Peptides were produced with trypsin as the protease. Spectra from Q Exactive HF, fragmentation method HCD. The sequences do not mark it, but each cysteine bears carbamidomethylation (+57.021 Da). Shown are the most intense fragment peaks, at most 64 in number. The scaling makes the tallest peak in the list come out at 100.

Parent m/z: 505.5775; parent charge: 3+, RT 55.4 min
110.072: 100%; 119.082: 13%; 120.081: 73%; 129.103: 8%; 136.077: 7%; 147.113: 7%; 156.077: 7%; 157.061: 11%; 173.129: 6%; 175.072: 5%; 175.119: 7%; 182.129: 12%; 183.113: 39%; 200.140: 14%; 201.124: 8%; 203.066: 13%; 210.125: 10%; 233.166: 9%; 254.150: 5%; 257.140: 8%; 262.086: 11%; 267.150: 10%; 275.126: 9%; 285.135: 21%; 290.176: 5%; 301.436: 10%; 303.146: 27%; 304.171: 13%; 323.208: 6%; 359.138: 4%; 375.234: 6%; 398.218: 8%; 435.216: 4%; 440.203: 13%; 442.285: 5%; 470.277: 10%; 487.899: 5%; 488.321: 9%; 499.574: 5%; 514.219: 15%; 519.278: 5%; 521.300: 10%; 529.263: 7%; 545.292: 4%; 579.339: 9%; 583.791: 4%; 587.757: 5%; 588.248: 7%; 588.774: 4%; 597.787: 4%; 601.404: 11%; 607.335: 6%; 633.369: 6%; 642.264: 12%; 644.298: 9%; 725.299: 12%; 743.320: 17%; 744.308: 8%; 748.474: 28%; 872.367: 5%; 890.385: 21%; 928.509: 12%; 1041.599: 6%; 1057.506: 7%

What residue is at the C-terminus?
Phenylalanine, written F.

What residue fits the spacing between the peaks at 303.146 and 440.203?
The residue mass of histidine (H) is 137.059, which matches the gap of 137.057.

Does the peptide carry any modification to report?
Negative.

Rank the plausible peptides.
1. QVLFHFTSDHHF - 0.99

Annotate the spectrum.
- 110.072: immonium H
- 120.081: immonium F
- 175.072: SD-CO internal
- 200.140: a(2)+
- 203.066: SD internal
- 210.125: b(2)-H2O+
- 275.126: HH internal
- 285.135: y(2)-H2O+
- 303.146: y(2)+
- 304.171: b(5)-H2O++
- 323.208: b(3)-H2O+
- 398.218: LFH internal
- 440.203: y(3)+
- 470.277: b(4)-H2O+
- 499.574: prec-H2O+++
- 514.219: y(8)++
- 529.263: b(9)-H2O++
- 587.757: y(9)++
- 597.787: b(10)-H2O++
- 607.335: b(5)-H2O+
- 642.264: y(5)+
- 644.298: y(10)++
- 725.299: y(6)-H2O+
- 743.320: y(6)+
- 872.367: y(7)-H2O+
- 890.385: y(7)+
- 1057.506: b(9)-H2O+

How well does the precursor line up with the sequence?
m/z (calc) = 505.5774; error = +0.3 ppm.

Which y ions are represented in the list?
y2, y3, y5, y6, y7, y8, y9 and y10.

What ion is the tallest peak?
m/z 110.072 corresponds to immonium H, i.e. the immonium ion of histidine.